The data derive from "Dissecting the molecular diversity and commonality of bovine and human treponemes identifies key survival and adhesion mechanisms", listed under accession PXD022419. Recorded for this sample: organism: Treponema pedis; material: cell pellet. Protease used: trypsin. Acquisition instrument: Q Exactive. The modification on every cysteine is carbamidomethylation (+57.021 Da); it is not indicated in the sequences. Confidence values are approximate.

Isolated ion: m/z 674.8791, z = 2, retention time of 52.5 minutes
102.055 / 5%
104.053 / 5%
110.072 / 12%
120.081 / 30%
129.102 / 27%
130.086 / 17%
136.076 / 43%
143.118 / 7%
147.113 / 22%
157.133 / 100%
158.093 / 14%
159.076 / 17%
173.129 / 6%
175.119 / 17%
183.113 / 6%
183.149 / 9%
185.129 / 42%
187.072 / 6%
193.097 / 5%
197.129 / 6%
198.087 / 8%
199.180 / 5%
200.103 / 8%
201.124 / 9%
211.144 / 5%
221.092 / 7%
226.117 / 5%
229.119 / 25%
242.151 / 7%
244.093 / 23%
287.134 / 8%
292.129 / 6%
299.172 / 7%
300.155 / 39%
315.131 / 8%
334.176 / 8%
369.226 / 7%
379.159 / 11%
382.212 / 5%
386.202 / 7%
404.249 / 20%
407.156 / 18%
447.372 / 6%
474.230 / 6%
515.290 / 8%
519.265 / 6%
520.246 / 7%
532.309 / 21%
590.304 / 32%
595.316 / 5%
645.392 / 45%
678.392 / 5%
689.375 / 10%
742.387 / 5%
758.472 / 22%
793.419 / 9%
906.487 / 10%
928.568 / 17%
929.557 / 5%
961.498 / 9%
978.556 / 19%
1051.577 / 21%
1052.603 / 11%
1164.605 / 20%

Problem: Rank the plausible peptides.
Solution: ALDAGYIIQSAVK
Confidence: 0.99
Other contenders: none in contention

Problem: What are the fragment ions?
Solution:
  129.102 y1-H2O
  130.086 y1-NH3
  136.076 Imm-Y
  147.113 y1
  157.133 a2
  159.076 internal SA
  185.129 b2
  187.072 internal DA
  193.097 internal GY-CO
  201.124 internal LD-CO
  221.092 internal GY
  229.119 internal LD
  242.151 internal IQ
  244.093 internal DAG
  287.134 internal QSA
  292.129 internal AGY
  300.155 b3
  334.176 internal GYI
  386.202 internal QSAV
  404.249 y4
  407.156 internal DAGY
  515.290 y5-NH3
  532.309 y5
  645.392 y6
  758.472 y7
  978.556 y9
  1164.605 y11
Likely co-fragmented peptide: QAVPLVFPEPPR, 2+, precursor 675.38. Ions: y1 175.119, b2 200.103, b3 299.172, y3 369.226, y5 595.316, y6 742.387